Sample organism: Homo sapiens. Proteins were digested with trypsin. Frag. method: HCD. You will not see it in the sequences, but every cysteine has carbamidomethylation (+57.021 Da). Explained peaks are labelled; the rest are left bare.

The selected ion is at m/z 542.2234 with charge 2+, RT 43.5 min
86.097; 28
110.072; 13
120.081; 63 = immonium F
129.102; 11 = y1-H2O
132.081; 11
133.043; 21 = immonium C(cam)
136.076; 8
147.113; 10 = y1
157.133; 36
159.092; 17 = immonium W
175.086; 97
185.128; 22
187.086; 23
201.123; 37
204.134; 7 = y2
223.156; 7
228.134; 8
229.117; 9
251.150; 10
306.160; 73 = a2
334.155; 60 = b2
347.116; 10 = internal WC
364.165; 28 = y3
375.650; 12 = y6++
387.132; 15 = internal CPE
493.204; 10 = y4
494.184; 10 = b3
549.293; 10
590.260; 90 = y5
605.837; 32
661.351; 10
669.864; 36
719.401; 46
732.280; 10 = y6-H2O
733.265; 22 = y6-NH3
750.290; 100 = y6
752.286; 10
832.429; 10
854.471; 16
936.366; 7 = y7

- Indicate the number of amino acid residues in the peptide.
  Residue count: 8.

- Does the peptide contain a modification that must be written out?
  Nope.

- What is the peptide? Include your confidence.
  1) FWCPECGK (99%)